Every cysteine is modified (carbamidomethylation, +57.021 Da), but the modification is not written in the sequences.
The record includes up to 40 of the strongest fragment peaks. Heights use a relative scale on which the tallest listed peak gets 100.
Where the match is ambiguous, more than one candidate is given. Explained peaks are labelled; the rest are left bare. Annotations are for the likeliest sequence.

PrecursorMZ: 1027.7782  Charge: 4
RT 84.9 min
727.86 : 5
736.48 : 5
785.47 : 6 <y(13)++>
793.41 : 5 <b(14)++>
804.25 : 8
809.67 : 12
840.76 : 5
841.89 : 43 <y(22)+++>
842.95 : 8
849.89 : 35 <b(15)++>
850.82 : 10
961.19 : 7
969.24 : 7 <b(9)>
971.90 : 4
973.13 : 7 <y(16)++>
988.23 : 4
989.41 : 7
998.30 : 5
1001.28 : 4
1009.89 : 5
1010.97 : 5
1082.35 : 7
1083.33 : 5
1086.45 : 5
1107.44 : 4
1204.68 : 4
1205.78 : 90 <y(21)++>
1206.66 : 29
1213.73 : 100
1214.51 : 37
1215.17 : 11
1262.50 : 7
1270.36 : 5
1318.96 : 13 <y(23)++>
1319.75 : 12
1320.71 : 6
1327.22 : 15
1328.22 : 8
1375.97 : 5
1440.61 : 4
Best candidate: HLEGMSDQAIM(ox)ELNLPTGIPIVYELDQNLKPTKPMR (50%); else HLEGM(ox)SDQAIMELNLPTGIPIVYELDQNLKPTKPMR (35%); else something else (15%)
The peaks do not settle the modification site.
Precursor neutral mass: 4107.084 Da

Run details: The peptides result from digestion with trypsin. Fragmentation was carried out by CID. Fragment masses are of low resolution, good to about 0.5 m/z.